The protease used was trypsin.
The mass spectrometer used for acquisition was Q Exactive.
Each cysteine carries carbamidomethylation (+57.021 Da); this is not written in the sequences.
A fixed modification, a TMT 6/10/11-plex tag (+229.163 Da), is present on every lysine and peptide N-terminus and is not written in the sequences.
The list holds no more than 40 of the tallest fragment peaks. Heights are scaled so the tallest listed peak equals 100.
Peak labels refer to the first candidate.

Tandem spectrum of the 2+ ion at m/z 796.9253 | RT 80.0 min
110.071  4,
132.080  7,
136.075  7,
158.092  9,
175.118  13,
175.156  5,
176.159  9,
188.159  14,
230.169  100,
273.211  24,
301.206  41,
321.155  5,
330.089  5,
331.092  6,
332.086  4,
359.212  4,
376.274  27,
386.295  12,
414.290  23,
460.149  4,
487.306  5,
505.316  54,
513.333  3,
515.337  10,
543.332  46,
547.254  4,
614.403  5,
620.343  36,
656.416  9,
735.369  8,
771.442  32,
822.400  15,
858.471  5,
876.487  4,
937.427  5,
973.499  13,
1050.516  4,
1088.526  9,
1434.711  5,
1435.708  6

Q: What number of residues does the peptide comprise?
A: Peptide length = 10 residues.

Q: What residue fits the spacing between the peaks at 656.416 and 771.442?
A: The two peaks differ by 115.026; this matches aspartate (D), residue mass 115.027.

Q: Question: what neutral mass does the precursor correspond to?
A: Result 1591.836 Da; calc: (m/z − 1.00728) × 2.

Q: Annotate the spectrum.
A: 376.274 is y1+, 505.316 is y2+, 620.343 is y3+, 735.369 is y4+, 822.400 is y5+, 937.427 is y6+, 1050.516 is y7+, 301.206 is b1+, 414.290 is b2+, 543.332 is b3+, 656.416 is b4+, 771.442 is b5+, 858.471 is b6+, 973.499 is b7+, 1088.526 is b8+, 487.306 is y2-H2O+, 273.211 is a1+, 386.295 is a2+, 515.337 is a3+, 230.169 is tag ion

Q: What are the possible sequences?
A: ALELDSN[Deamidated]N[Deamidated]EK
Conf.: confident, 99%
Other possibilities: none in contention